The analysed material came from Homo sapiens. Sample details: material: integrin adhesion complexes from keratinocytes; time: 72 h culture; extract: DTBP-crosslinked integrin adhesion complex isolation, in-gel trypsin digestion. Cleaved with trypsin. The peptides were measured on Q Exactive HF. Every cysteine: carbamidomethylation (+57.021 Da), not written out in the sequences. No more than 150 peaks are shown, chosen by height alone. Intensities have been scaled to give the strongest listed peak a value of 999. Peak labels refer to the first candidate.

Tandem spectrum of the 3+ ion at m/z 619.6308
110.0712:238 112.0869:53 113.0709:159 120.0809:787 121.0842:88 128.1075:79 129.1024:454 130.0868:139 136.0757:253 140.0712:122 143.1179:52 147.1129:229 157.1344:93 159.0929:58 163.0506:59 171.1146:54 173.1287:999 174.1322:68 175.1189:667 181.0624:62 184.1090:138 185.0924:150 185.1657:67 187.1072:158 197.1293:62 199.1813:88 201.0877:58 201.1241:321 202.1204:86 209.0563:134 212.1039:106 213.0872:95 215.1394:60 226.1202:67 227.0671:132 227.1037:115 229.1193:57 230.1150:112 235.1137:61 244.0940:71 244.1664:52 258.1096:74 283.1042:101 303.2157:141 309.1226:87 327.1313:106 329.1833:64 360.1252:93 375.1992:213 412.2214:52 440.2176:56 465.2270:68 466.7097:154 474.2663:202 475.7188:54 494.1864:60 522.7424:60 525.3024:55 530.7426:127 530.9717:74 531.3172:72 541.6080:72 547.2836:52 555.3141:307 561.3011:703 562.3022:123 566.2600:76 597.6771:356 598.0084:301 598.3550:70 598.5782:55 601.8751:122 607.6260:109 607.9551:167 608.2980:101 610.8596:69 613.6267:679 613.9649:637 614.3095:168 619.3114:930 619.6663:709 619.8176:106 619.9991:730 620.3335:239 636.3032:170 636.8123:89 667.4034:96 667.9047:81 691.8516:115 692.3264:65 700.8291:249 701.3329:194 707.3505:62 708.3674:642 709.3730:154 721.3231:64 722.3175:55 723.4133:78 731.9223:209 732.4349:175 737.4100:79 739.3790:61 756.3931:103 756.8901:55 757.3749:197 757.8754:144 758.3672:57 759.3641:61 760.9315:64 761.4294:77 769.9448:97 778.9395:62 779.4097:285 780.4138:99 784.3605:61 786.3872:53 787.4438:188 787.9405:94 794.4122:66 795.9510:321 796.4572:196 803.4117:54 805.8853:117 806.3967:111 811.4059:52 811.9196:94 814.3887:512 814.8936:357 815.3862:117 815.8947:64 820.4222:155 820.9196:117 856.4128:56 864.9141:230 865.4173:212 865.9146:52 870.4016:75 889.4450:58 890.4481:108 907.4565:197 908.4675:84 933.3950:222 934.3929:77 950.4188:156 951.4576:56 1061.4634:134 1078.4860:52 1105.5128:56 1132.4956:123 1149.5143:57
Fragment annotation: Imm-R-NH3 (112.0869), Imm-F (120.0809), Imm-F iso1 (121.0842), internal VA-CO (143.1179), internal VA (171.1146), y1 (175.1189), internal SV (187.1072), internal AE (201.0877), a2 (202.1204), b2-H2O (212.1039), b2-NH3 (213.0872), b2 (230.1150), internal EN (244.0940), b3-NH3 (327.1313), internal TNL (329.1833), y3 (375.1992), b4-NH3 (440.2176), y4 (474.2663), internal ENLD[+21.9819] (494.1864), y9++ (522.7424), y5 (561.3011), y5 iso1 (562.3022), precursor-H2O+++ (613.6267), precursor-H2O+++ iso1 (613.9649), y11++ (636.3032), y12++ (700.8291), y12++ iso1 (701.3329), y6 (708.3674), y6 iso1 (709.3730), y13++ (757.3749), y13++ iso1 (757.8754), y7 (779.4097), y7 iso1 (780.4138), y14-NH3++ (805.8853), y14++ (814.3887), y14++ iso1 (814.8936), y15++ (864.9141), y15++ iso1 (865.4173), y15++ iso2 (865.9146), y8-H2O (889.4450), y8-NH3 (890.4481), y8 (907.4565), y8 iso1 (908.4675), b8-NH3 (933.3950), b8-NH3 iso1 (934.3929), b8 (950.4188), b9-NH3 (1061.4634), b9 (1078.4860), b10-NH3 (1132.4956), b10 (1149.5143)
Suggested sequence: QTNLENLDQAFSVAER with a sodium ion in place of a proton (+21.982 Da) (unlocalised)
Confidence: high
From protein: Plectin (PLEC, Q15149) | Protein positions: 350-365